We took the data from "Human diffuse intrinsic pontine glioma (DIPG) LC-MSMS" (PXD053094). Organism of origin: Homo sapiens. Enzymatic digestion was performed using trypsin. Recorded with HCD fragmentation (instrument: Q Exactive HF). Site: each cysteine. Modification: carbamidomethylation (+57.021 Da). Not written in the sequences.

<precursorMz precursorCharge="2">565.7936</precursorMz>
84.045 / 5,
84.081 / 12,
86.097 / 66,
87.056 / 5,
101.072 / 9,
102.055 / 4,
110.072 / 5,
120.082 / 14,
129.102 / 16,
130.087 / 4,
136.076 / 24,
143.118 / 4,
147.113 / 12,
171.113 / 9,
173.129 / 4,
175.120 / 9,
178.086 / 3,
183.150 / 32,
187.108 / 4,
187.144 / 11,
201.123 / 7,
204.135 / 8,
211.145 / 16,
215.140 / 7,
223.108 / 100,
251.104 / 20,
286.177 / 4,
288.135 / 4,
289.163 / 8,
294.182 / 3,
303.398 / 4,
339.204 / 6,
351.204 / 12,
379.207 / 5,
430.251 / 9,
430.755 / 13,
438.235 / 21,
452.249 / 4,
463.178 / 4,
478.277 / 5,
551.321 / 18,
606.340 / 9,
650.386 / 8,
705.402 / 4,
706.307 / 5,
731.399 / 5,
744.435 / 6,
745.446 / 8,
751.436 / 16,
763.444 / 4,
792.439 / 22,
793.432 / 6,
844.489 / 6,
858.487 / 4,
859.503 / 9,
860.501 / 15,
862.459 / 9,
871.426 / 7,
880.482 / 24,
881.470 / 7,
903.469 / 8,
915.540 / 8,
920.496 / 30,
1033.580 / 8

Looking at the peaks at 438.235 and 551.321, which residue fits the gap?
Delta = 113.086; match: leucine or isoleucine (L/I) (residue mass 113.084).

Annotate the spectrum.
* 147.113 = y1
* 204.135 = y2
* 351.204 = y3
* 438.235 = y4
* 551.321 = y5
* 650.386 = y6
* 751.436 = y7
* 880.482 = y8
* 251.104 = b2
* 129.102 = y1-H2O
* 130.087 = y1-NH3
* 187.108 = y2-NH3
* 862.459 = y8-H2O
* 463.178 = b4-H2O
* 223.108 = a2
* 173.129 = int(TV-CO)
* 201.123 = int(TV)
* 84.045 = immonium E-H2O
* 84.081 = immonium K-NH3
* 86.097 = immonium L/I
* 102.055 = immonium E
* 120.082 = immonium F
* 136.076 = immonium Y

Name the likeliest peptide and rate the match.
SYETVLSFGK (0.99)

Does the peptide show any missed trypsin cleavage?
There are none.

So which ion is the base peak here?
The peak at m/z 223.108 belongs to a2, i.e. the first 2 residues (SY), charge 1+, minus CO.

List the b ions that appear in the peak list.
b2.